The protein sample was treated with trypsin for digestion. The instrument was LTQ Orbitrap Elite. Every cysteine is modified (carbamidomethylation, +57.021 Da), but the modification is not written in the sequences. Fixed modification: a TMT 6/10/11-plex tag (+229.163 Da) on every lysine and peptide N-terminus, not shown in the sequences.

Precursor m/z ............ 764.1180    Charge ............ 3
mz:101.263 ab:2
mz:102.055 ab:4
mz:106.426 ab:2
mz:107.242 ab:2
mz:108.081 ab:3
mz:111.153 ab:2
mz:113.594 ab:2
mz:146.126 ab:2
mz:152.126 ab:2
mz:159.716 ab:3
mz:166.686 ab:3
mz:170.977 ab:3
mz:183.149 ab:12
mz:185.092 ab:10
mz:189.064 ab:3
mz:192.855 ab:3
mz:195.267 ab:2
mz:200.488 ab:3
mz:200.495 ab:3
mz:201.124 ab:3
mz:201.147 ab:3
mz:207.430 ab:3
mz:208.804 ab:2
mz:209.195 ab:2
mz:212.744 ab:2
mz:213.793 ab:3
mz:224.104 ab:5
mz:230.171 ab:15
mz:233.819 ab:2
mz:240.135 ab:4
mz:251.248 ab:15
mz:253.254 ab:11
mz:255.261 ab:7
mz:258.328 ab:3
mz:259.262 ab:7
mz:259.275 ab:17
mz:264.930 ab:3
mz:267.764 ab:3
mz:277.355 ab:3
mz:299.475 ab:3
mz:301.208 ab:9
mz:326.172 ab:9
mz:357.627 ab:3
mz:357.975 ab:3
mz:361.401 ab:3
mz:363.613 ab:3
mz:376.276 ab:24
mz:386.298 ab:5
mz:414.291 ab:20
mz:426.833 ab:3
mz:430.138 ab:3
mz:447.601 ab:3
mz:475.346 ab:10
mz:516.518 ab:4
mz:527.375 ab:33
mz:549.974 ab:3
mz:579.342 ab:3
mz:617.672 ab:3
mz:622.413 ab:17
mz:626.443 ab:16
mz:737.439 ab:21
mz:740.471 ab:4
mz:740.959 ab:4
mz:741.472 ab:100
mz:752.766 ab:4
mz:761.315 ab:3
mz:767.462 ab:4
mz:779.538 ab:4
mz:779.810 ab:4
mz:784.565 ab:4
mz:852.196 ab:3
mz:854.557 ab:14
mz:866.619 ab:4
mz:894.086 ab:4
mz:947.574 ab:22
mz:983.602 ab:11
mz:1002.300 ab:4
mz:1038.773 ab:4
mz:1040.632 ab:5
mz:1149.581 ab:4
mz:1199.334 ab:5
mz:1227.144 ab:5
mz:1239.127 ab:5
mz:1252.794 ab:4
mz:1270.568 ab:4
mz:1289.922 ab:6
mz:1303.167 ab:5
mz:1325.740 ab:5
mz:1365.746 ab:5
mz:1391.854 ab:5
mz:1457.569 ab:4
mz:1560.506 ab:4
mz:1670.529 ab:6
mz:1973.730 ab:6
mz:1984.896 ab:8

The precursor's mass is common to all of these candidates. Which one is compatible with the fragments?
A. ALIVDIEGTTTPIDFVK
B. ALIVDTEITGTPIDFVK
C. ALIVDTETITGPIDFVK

Answer A: ALIVDIEGTTTPIDFVK.

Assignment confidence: confident, 99%
Fragment annotation: 376.276: y1, 475.346: y2, 622.413: y3, 737.439: y4, 947.574: y6, 301.208: b1, 414.291: b2, 527.375: b3, 626.443: b4, 741.472: b5, 854.557: b6, 983.602: b7, 1040.632: b8, 1325.740: b11-H2O, 386.298: a2, 326.172: internal PID, 102.055: immonium E, 230.171: cleaved tag